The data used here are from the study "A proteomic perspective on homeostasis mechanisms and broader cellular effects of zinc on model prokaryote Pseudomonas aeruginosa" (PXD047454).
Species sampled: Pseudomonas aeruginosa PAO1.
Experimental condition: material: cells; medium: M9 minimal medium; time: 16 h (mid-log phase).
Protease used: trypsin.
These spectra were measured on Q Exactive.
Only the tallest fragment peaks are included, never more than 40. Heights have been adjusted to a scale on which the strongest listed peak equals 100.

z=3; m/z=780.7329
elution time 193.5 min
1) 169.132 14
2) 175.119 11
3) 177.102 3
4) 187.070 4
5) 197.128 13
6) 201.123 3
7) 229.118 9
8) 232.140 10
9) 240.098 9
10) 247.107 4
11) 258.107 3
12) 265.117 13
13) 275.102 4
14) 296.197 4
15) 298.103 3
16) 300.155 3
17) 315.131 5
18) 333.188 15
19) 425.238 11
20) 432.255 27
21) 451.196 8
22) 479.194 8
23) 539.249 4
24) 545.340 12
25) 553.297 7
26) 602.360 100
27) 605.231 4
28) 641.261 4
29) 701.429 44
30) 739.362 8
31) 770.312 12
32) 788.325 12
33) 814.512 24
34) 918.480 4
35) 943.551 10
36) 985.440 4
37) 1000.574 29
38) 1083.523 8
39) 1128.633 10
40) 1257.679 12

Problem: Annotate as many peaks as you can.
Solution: 169.13: int(PV-CO), 175.12: y1, 187.07: int(GE), 197.13: int(PV), 201.12: int(VT), 229.12: int(VE), 232.14: y2, 240.10: int(EQ-H2O), 258.11: int(EQ), 265.12: a2, 275.10: b2-H2O, 296.20: int(PVV), 300.16: int(GEL), 315.13: int(EQG), 333.19: y3, 425.24: int(PVVE), 432.26: y4, 479.19: b4-H2O, 545.34: y5, 553.30: int(PVVEQ), 602.36: y6, 641.26: b6, 701.43: y7, 770.31: b7-H2O, 788.33: b7, 814.51: y8, 943.55: y9, 1000.57: y10, 1083.52: b10, 1128.63: y11, 1257.68: y12

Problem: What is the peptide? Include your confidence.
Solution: {"EYGFSGFPVVEQGELVGIVTGR": "99%"}

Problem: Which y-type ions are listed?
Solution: y1, y2, y3, y4, y5, y6, y7, y8, y9, y10, y11 and y12.

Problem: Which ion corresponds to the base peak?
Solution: You are looking at y6 at m/z 602.360, which corresponds to the last 6 residues (GIVTGR), charge 1+.